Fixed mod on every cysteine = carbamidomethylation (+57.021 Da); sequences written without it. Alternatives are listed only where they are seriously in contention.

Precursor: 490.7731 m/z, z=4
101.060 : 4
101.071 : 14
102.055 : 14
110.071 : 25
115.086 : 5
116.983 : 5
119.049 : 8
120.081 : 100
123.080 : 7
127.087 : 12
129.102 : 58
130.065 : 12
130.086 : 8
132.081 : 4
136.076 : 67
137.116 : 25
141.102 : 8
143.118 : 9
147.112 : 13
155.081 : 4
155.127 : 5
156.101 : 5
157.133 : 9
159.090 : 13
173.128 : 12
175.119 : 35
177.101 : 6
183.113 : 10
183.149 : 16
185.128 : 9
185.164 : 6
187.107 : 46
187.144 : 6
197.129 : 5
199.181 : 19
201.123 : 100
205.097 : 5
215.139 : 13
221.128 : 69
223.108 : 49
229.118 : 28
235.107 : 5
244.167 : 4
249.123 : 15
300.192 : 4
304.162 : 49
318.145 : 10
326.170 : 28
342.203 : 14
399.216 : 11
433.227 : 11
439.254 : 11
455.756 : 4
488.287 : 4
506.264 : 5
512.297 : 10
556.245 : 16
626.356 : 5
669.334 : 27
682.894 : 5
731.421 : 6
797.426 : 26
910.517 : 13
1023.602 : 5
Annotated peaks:
y1: 175.119
y2: 304.162
y4: 556.245
y5: 669.334
y6: 797.426
y6^2: 399.216
y7: 910.517
y7^2: 455.756
y8: 1023.602
y8^2: 512.297
y10^2: 626.356
y11^2: 682.894
y12^2: 731.421
b2: 249.123
y5-H2O^2: 326.170
b3-H2O: 318.145
a2: 221.128
int LD-CO: 201.123
int LD: 229.118
int FS: 235.107
int LDL: 342.203
int PLDL: 439.254
imm. E: 102.055
imm. H: 110.071
imm. F: 120.081
imm. Y: 136.076
Suggested sequence: TFSYPLDLLLKLHDER (99%)
Bond coverage: 11 of 15 | Protein: Trafficking protein particle complex subunit 4 (TRAPPC4, Q9Y296) | Residues: 31-46 | Organism: Homo sapiens | Observed mass: 1959.063 Da | Residues the ladder does not order: T1-F2, S3-Y4, D7-L8, H13-D14

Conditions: Species: Homo sapiens. Sample details: material: breast tumour tissue (FFPE) spiked with super-SILAC mix. Proteins were subjected to digestion with trypsin. Tandem mass spectra were obtained by HCD.